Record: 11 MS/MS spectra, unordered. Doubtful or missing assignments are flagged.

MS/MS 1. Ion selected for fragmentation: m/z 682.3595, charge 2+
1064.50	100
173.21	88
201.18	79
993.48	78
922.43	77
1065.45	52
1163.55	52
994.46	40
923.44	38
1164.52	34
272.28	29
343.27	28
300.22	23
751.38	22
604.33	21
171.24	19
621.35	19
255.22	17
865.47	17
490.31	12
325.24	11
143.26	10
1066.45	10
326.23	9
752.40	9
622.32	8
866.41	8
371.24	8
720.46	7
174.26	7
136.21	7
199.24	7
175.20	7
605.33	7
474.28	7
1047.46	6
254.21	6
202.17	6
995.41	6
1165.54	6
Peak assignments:
m/z 343.27: y3
m/z 490.31: y4
m/z 604.33: y5
m/z 751.38: y6
m/z 865.47: y7
m/z 922.43: y8
m/z 993.48: y9
m/z 1064.50: y10
m/z 1163.55: y11
m/z 201.18: b2
m/z 300.22: b3
m/z 371.24: b4
m/z 254.21: y2-H2O
m/z 255.22: y2-NH3
m/z 325.24: y3-H2O
m/z 1047.46: y10-NH3
m/z 173.21: a2
m/z 272.28: y2 or a3
m/z 605.33: y5 iso1
m/z 752.40: y6 iso1
m/z 866.41: y7 iso1
m/z 923.44: y8 iso1
m/z 994.46: y9 iso1
m/z 1065.45: y10 iso1
m/z 1164.52: y11 iso1
Putative IDs:
1. TVVAAGNFNFAPR (confidence 99%)
Elemental formula: C62H94N18O17
Theoretical neutral mass: 1362.7044 Da
Mass error: +0.0 ppm
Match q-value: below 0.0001

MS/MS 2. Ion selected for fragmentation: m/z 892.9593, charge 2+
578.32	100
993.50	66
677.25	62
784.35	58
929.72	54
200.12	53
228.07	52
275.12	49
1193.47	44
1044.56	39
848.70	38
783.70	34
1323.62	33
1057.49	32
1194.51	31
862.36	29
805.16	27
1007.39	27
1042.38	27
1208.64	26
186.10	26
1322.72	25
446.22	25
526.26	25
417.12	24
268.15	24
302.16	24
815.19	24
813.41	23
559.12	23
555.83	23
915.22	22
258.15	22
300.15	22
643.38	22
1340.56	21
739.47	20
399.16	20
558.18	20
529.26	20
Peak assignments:
m/z 529.26: y5
m/z 643.38: y6
m/z 813.41: y8
m/z 1057.49: y10
m/z 186.10: b2
m/z 300.15: b3
m/z 399.16: b4
m/z 739.47: y7-NH3
Putative IDs:
1. NANVNTNPM(+15.99)GINLAGIR (confidence 90%)
Elemental formula: C73H125N25O25S
Theoretical neutral mass: 1783.8999 Da
Mass error: +2.3 ppm
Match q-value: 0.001

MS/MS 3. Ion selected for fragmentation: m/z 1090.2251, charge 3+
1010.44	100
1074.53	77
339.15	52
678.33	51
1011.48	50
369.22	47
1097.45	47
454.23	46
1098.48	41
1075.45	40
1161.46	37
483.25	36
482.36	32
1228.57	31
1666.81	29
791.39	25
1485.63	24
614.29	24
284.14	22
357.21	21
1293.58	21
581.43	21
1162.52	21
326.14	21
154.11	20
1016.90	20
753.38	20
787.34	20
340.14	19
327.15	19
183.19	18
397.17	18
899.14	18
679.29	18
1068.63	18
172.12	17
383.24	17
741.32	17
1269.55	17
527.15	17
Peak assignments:
m/z 678.33: y5
m/z 791.39: y6
m/z 1074.53: y8
m/z 1161.46: y9
m/z 369.22: b4
m/z 482.36: b5
m/z 581.43: b6
m/z 753.38: b8
m/z 284.14: a3
m/z 679.29: y5 iso1
m/z 1075.45: y8 iso1
m/z 1162.52: y9 iso1
Putative IDs:
1. VVIGLVGDTADLDPLQLQEMSPWIEQVM(+15.99)R (confidence 90%)
Elemental formula: C144H234N36O46S2
Theoretical neutral mass: 3267.6519 Da
Mass error: +0.5 ppm
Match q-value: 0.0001

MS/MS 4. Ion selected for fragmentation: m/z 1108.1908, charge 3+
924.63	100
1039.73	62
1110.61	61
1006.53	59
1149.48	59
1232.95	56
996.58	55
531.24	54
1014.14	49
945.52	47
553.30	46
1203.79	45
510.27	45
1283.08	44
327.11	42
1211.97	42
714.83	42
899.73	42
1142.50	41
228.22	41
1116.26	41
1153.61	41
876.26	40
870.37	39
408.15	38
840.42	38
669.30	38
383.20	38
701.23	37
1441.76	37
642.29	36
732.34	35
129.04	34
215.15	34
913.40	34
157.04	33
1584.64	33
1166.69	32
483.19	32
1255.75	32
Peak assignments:
m/z 1039.73: y9
m/z 1110.61: y10
m/z 1211.97: y11
m/z 157.04: b2
m/z 228.22: b3
m/z 899.73: b10
m/z 1142.50: b22++
m/z 129.04: a2 or y1-H2O
Putative IDs:
1. VGAVDDLATGQSTFMVEM(+15.99)NETANILNHATEK (confidence 35%)
2. VGAVDDLATGQSTFM(+15.99)VEMNETANILNHATEK (confidence 25%)
The site of the modification is ambiguous.

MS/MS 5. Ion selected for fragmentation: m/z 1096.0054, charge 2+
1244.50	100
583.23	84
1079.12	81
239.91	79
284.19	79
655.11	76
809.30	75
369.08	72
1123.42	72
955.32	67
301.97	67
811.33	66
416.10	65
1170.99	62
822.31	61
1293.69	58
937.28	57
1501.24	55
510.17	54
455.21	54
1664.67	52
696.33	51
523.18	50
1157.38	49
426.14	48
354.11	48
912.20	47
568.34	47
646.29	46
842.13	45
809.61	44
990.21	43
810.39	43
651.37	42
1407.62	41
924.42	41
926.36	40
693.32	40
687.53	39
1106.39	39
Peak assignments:
m/z 284.19: y2
m/z 455.21: y4
m/z 583.23: y5
m/z 696.33: y6
m/z 809.30: y7
m/z 924.42: y8
m/z 1123.42: y10
m/z 1293.69: y12
m/z 1407.62: y13
m/z 912.20: y17++
m/z 239.91: b2
m/z 369.08: b3
m/z 426.14: b4
m/z 655.11: b6
m/z 955.32: b9
m/z 523.18: b5-NH3
m/z 937.28: b9-H2O
Putative IDs:
1. (-17.03)-QQEGNDENGLAQDLLQNGHK (confidence 99%)
Elemental formula: C89H139N29O36
Theoretical neutral mass: 2189.9938 Da
Mass error: +1.1 ppm
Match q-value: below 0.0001

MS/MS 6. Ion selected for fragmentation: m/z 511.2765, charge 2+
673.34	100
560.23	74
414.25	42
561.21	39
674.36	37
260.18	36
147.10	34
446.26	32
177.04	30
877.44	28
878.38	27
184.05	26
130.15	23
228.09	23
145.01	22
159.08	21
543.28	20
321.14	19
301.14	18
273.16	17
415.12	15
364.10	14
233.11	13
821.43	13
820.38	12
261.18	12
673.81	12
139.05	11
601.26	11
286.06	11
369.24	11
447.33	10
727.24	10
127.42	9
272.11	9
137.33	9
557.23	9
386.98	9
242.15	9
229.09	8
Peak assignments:
m/z 147.10: y1
m/z 260.18: y2
m/z 446.26: y3
m/z 560.23: y4
m/z 673.34: y5
m/z 820.38: y6
m/z 877.44: y7
m/z 145.01: b2
m/z 242.15: y2-H2O
m/z 543.28: y4-NH3
m/z 184.05: b3-H2O
m/z 321.14: a4
m/z 159.08: immonium W
m/z 447.33: y3 iso1
Putative IDs:
1. GSGFLNWLK (confidence 99%)
Elemental formula: C49H72N12O12
Theoretical neutral mass: 1020.5393 Da
Mass error: -0.8 ppm
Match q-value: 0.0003

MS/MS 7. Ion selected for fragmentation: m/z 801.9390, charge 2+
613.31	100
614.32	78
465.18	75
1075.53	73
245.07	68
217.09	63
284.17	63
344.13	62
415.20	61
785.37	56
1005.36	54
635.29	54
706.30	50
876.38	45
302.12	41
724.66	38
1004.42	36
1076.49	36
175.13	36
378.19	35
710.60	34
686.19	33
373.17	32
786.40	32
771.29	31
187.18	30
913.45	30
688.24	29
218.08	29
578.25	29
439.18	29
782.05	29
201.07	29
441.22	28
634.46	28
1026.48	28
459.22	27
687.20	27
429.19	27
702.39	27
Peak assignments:
m/z 218.08: y2
m/z 378.19: y3
m/z 465.18: y4
m/z 578.25: y5
m/z 635.29: y6
m/z 706.30: y7
m/z 876.38: y9
m/z 439.18: y9++
m/z 1004.42: y11
m/z 1075.53: y12
m/z 245.07: b2
m/z 344.13: b3
m/z 415.20: b4
m/z 201.07: y2-NH3
m/z 688.24: y7-H2O
m/z 217.09: a2
m/z 1076.49: y12 iso1
Putative IDs:
1. MLVAIAGAGLAGLSC(+57.02)AK (confidence 99%)
Elemental formula: C69H123N19O20S2
Theoretical neutral mass: 1601.8633 Da
Mass error: +0.1 ppm
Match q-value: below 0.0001

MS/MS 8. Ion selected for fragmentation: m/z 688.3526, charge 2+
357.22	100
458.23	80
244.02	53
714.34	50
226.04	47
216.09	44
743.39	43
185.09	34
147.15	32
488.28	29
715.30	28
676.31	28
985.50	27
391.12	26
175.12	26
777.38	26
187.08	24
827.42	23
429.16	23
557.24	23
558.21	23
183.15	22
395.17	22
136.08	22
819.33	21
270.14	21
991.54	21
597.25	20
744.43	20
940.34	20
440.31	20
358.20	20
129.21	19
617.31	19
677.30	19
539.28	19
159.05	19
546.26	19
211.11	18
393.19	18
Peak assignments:
m/z 147.15: y1
m/z 357.22: y3
m/z 458.23: y4
m/z 557.24: y5
m/z 743.39: y6
m/z 985.50: y8
m/z 244.02: b2
m/z 391.12: b3
m/z 819.33: b6
m/z 440.31: y4-H2O
m/z 539.28: y5-H2O
m/z 270.14: y5-H2O++
m/z 226.04: b2-H2O
m/z 488.28: b4-NH3
m/z 216.09: a2
m/z 159.05: immonium W
m/z 358.20: y3 iso1
m/z 744.43: y6 iso1
Putative IDs:
1. NEFNQWVTPLK (confidence 99%)
Elemental formula: C64H94N16O18
Theoretical neutral mass: 1374.6932 Da
Mass error: -1.9 ppm
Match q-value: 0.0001

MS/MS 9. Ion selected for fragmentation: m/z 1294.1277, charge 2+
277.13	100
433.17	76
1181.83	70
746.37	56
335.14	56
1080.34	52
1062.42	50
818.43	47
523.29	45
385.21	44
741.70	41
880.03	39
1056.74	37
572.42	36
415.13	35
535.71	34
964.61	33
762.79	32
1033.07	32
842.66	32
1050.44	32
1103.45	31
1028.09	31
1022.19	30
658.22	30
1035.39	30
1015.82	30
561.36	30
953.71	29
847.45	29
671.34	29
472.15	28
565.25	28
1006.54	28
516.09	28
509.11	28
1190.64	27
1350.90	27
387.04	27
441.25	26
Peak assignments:
m/z 335.14: y3
m/z 561.36: y5
m/z 818.43: y8
m/z 277.13: b2
m/z 433.17: b4-H2O
Putative IDs:
1. M(+15.99)ESSLNFLTSEESAQVDAALLTSK (confidence 60%)

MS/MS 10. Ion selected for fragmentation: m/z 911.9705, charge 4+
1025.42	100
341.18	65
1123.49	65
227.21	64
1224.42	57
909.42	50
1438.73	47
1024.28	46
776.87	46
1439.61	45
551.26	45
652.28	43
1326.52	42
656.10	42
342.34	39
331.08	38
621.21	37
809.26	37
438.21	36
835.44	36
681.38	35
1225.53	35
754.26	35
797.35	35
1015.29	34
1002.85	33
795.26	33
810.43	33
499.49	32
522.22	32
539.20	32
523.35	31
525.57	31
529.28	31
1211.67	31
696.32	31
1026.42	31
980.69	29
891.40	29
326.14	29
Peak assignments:
m/z 681.38: y5
m/z 909.42: y7
m/z 1024.28: y8
m/z 1123.49: y9
m/z 1224.42: y10
m/z 1438.73: y12
m/z 1326.52: y23++
m/z 227.21: b2
m/z 341.18: b3
m/z 438.21: b4
m/z 551.26: b5
m/z 809.26: b7
m/z 891.40: y7-H2O
m/z 1225.53: y10 iso1
m/z 1439.61: y12 iso1
Putative IDs:
1. IINPIEESPTVTQELSENIVLTTVDDLYNWAK (confidence 90%)
Elemental formula: C163H258N38O56
Theoretical neutral mass: 3643.8509 Da
Mass error: +0.5 ppm
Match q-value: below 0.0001

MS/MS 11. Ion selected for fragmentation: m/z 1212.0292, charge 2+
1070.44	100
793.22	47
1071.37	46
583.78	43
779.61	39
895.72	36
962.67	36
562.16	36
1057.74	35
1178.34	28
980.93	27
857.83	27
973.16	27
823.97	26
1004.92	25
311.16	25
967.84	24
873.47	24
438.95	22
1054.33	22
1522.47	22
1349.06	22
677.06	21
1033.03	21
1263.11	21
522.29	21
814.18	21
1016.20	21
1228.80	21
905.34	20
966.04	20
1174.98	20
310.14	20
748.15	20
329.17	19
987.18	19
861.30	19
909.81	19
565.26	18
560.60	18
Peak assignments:
m/z 973.16: y8
m/z 1070.44: y9
m/z 1522.47: y13
m/z 329.17: b3
m/z 814.18: b8
m/z 311.16: b3-H2O
m/z 987.18: a10
m/z 1071.37: y9 iso1
Putative IDs:
1. EAQVGNNTSNNSHPSDFDFQSK (confidence 60%)

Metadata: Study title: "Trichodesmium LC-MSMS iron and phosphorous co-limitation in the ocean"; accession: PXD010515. Sample species: Trichodesmium erythraeum IMS101. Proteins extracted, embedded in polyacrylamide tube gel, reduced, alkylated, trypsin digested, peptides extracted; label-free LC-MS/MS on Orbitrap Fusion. The sample: strain: IMS101. Protein digestion was performed with trypsin. Instrument = Orbitrap Fusion. The fragment scans are low resolution (about ±0.5 m/z).